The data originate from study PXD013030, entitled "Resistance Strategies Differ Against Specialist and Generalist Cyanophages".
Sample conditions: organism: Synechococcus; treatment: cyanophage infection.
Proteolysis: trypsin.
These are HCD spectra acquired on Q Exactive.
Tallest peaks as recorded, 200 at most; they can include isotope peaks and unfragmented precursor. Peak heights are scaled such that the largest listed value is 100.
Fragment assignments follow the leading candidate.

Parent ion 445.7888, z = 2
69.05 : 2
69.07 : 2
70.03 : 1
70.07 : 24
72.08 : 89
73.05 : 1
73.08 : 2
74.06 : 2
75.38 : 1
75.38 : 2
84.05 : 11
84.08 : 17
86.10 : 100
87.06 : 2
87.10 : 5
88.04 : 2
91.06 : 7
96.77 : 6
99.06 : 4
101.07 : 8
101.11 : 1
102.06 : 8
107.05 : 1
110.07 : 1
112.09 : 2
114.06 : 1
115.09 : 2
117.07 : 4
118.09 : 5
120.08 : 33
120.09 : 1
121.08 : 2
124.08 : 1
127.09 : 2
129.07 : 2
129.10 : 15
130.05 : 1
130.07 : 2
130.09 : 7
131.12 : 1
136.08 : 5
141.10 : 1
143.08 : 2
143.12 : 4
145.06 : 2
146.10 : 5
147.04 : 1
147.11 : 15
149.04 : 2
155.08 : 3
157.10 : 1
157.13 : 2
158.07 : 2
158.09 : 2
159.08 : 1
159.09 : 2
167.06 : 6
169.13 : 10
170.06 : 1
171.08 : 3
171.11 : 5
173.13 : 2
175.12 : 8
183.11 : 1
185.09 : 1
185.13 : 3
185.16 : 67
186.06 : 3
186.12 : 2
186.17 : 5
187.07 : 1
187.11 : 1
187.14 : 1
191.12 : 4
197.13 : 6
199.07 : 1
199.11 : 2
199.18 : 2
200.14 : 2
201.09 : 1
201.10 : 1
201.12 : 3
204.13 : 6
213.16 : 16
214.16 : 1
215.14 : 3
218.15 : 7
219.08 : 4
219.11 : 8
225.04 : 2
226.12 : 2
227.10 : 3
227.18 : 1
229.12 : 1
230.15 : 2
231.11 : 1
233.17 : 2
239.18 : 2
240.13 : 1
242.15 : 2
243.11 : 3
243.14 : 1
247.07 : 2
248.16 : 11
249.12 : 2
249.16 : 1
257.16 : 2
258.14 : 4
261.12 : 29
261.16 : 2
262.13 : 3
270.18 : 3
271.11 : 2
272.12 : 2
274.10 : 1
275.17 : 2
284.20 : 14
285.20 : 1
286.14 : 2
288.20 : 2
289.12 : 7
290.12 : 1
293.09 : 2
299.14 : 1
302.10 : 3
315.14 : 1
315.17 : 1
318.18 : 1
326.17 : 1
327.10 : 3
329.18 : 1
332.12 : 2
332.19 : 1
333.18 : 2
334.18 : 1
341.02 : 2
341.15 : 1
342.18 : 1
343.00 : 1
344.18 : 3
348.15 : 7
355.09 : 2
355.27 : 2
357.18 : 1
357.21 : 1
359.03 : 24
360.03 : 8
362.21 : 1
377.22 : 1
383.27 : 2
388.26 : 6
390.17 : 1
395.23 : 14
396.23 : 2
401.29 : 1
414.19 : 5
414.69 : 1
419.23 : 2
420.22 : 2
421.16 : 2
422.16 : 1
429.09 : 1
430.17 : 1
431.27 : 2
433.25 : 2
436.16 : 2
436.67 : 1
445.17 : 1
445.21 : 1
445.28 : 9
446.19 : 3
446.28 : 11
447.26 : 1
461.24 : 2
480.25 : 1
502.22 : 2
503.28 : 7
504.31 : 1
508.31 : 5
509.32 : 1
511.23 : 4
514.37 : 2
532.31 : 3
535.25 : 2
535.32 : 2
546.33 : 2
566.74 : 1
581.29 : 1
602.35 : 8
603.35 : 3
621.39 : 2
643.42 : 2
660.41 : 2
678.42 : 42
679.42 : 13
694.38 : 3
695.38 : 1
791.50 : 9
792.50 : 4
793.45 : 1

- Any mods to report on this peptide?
  Modifications to report: none.

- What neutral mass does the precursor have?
  Evaluating 2 × (m/z − 1.00728) gives 889.563 Da.

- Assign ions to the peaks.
  V immonium = 72.08; V immonium 13C = 73.08; T immonium = 74.06; K-NH3 immonium = 84.08; L/I immonium = 86.10; L/I immonium 13C = 87.10; K immonium = 101.11; F immonium = 120.08; F immonium 13C = 121.08; y1-H2O = 129.10; y1-NH3 = 130.09; internal LG-CO = 143.12; y1 = 147.11; internal LG = 171.11; a2 = 185.16; a2 13C = 186.17; internal LI-CO = 199.18; b2 = 213.16; b2 13C = 214.16; internal LI = 227.18; y2-H2O = 230.15; internal FT-H2O = 231.11; y2 = 248.16; internal FT = 249.12; y2 13C = 249.16; b3 = 270.18; internal LGL = 284.20; internal LGL 13C = 285.20; a4 = 355.27; internal IFT = 362.21; y3-H2O = 377.22; b4 = 383.27; y3 = 395.23; y3 13C = 396.23; internal GLIF = 431.27; y4 = 508.31; y4 13C = 509.32; y5 = 621.39; b6 = 643.42; y6-H2O = 660.41; y6 = 678.42; y6 13C = 679.42; y7 = 791.50; y7 13C = 792.50

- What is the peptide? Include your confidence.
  {"VLGLIFTK": "99%"}